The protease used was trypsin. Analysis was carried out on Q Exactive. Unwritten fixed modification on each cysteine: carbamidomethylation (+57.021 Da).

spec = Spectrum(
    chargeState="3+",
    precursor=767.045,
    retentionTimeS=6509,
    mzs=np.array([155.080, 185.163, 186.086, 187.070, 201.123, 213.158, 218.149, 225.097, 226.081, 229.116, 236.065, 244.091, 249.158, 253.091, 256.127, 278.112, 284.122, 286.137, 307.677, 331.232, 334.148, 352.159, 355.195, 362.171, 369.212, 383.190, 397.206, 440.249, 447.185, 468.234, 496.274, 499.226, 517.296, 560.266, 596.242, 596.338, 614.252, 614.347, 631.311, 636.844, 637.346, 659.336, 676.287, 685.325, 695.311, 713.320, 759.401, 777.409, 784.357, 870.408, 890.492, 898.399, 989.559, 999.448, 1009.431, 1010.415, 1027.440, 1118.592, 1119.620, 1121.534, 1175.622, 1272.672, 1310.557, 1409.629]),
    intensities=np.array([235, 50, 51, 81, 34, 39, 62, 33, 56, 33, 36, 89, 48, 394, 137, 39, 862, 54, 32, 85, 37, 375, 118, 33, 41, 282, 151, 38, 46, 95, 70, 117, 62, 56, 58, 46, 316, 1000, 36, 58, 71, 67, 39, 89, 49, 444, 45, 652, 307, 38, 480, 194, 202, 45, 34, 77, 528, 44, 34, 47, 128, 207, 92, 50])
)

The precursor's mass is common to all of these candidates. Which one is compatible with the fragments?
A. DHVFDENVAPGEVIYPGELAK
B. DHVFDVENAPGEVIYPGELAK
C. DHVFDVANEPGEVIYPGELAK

Candidate C: DHVFDVANEPGEVIYPGELAK. Ion matches (b and y): 19 for A, 20 for B and 22 for C.

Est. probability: 99%
Peak labels: PG internal at 155.080, VI-CO internal at 185.163, AN internal at 186.086, GE internal at 187.070, y2-NH3 at 201.123, VI internal at 213.158, y2 at 218.149, a2 at 225.097, NE-H2O internal at 226.081, EV internal at 229.116, NE internal at 244.091, b2 at 253.091, EPG internal at 284.122, DVA internal at 286.137, y6 2+ at 307.677, y3 at 331.232, b3-H2O at 334.148, b3 at 352.159, VFD internal at 362.171, PGEV internal at 383.190, PGEL internal at 397.206, YPGE internal at 447.185, PGEVI internal at 496.274, b4 at 499.226, y5 at 517.296, b5-H2O at 596.242, y6-H2O at 596.338, b5 at 614.252, y6 at 614.347, y12 2+ at 636.844, y12 2+ isotope at 637.346, PGEVIY internal at 659.336, a6 at 685.325, b6-H2O at 695.311, b6 at 713.320, y7-H2O at 759.401, y7 at 777.409, b7 at 784.357, a8 at 870.408, y8 at 890.492, b8 at 898.399, y9 at 989.559, a9 at 999.448, b9-H2O at 1009.431, b9-NH3 at 1010.415, b9 at 1027.440, y10 at 1118.592, y11 at 1175.622, y12 at 1272.672, b12 at 1310.557, b13 at 1409.629